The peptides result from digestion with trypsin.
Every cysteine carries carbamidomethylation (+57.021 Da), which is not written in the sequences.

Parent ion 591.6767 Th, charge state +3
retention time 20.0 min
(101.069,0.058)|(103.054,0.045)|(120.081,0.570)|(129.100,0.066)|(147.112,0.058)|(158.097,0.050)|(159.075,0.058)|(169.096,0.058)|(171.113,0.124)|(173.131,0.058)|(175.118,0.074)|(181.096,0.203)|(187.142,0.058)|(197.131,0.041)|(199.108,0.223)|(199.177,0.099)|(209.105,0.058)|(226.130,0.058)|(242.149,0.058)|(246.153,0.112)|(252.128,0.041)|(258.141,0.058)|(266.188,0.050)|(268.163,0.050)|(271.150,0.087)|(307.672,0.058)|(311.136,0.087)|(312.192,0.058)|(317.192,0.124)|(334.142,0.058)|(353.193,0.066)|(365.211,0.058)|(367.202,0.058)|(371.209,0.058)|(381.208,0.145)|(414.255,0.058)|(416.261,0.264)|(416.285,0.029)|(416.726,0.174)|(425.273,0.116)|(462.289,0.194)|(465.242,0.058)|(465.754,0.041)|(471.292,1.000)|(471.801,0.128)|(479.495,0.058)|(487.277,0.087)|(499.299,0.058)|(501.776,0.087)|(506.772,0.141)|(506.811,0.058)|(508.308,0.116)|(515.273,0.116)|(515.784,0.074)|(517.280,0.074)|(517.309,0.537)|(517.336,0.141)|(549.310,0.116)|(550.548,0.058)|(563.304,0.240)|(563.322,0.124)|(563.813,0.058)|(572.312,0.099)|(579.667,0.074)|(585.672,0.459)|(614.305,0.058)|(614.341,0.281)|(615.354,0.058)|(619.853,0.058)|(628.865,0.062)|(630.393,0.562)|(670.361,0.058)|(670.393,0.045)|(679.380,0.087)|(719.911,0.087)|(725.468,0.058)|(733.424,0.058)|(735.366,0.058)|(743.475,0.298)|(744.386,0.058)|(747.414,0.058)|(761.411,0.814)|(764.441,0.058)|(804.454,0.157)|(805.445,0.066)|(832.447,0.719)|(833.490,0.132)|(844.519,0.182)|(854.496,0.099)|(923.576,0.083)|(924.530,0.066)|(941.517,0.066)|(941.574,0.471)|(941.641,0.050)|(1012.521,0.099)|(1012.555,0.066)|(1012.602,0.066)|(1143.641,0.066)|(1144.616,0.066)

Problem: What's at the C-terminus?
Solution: Residue: arginine (R).

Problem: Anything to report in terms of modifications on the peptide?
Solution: The answer is no.

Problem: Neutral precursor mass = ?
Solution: The m/z less the proton mass (1.00728), all multiplied by 3, is 1772.008 Da.

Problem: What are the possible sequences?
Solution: RNPFVFAPTLLTVAAR
Certainty: confident
Close rivals: none found

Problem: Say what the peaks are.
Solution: 471.292 y9++ | 761.411 b6+ | 832.447 b7+ | 120.081 immonium F | 630.393 y6+ | 517.309 y5+ | 941.574 y9+ | 585.672 p-H2O+++ | 743.475 y7+ | 614.341 b5+ | 416.261 y4+ | 199.108 int PT | 181.096 int PT-H2O | 462.289 y9-H2O++ | 844.519 y8+ | 416.726 b7++ | 804.454 a7+ | 381.208 b6++ | 506.772 b9-H2O++ | 171.113 int VA | 317.192 y3+ | 563.322 b10-H2O++ | 425.273 int PTLL | 515.273 b4+ | 246.153 y2+ | 572.312 b10++ | 1012.521 b9-H2O+ | 271.150 b2+ | 487.277 a4+ | 679.380 b12++ | 719.911 b13-H2O++ | 923.576 y9-H2O+ | 175.118 y1+ | 515.784 b9++ | 1012.602 y10+ | 1143.641 b10+ | 628.865 b11++ | 169.096 int AP | 242.149 int VAA | 258.141 b4++ | 307.672 b5++ | 312.192 int PTL | 414.255 y8-NH3++ | 499.299 y5-H2O+ | 506.811 y10++ | 563.813 b10-NH3++ | 619.853 b11-H2O++ | 725.468 y7-H2O+ | 744.386 b6-NH3+ | 764.441 b14++ | 670.393 b12-H2O++

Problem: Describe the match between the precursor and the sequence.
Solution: Expected m/z 591.6772; deviation -0.8 ppm.